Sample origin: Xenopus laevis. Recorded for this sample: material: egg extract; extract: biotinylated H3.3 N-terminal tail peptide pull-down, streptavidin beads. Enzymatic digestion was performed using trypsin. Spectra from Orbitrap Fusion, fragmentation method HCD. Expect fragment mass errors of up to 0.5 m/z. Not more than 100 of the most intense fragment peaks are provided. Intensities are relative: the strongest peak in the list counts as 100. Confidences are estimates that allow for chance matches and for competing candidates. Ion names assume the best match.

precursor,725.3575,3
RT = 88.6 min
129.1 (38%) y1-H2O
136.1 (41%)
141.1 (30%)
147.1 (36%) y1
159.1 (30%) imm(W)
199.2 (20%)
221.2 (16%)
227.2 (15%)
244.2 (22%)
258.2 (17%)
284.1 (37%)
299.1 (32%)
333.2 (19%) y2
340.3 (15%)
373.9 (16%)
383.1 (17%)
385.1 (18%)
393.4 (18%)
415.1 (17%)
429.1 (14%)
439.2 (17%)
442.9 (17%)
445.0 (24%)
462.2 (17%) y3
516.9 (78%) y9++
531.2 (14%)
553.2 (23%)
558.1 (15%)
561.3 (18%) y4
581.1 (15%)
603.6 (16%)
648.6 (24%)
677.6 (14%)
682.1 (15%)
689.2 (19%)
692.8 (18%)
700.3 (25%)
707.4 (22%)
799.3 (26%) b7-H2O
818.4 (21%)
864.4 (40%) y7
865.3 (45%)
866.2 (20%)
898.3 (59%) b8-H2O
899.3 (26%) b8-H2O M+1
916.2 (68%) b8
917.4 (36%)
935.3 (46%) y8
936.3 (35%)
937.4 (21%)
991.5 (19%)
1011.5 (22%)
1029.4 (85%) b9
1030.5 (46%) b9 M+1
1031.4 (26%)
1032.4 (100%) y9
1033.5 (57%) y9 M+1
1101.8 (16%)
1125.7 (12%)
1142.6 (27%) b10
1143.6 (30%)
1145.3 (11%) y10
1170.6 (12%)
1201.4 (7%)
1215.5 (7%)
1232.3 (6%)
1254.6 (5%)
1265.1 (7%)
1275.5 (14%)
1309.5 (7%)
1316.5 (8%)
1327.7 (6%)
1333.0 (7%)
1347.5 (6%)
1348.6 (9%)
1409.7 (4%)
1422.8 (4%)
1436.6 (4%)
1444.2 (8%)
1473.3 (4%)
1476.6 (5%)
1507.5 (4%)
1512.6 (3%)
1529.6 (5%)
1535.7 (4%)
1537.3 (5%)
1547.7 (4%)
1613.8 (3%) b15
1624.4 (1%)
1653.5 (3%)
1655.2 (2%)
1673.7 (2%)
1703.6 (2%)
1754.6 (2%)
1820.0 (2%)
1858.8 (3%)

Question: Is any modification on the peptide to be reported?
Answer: No, none.

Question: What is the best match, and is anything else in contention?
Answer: DGFWSHSVILPADTSVEWK, very strong, 99%

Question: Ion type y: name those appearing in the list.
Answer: y1, y2, y3, y4, y7, y8, y9 and y10.

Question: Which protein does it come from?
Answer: Starch-binding domain-containing protein 1 (XELAEV_18005855mg, A0A974E027), residues 349 to 367.

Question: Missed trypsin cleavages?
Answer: No.

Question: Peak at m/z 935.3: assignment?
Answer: The peak at m/z 935.3 is y8: the last 8 residues (ADTSVEWK), charge 1+.